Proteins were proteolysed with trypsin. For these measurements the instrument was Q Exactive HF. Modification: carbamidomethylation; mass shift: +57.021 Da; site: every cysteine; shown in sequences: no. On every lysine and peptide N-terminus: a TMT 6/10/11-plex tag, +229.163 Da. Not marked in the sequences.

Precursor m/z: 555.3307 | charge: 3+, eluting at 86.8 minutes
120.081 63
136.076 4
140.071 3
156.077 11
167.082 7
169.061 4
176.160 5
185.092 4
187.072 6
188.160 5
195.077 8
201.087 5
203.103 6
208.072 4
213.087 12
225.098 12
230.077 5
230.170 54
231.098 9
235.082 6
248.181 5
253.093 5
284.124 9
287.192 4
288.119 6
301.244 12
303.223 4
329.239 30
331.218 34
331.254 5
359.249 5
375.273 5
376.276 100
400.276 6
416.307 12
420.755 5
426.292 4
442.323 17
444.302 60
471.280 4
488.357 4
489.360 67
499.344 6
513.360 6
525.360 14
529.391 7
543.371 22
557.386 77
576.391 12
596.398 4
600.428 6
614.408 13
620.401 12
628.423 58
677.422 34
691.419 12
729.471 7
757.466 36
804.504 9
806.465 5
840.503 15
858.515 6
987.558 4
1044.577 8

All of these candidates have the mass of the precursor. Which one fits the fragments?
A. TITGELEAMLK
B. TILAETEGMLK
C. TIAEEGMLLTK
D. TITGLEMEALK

Option B, TILAETEGMLK.

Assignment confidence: 0.99
Fragment matches: 376.28 is y1 | 489.36 is y2 | 620.40 is y3 | 677.42 is y4 | 806.47 is y5 | 331.22 is b1 | 444.30 is b2 | 557.39 is b3 | 628.42 is b4 | 757.47 is b5 | 858.52 is b6 | 987.56 is b7 | 1044.58 is b8 | 359.25 is y1-NH3 | 426.29 is b2-H2O | 840.50 is b6-H2O | 303.22 is a1 | 416.31 is a2 | 529.39 is a3 | 600.43 is a4 | 729.47 is a5 | 169.06 is internal EG-H2O | 187.07 is internal EG | 201.09 is internal AE | 203.10 is internal ET-CO | 213.09 is internal ET-H2O | 231.10 is internal ET | 288.12 is internal TEG | 230.17 is whole tag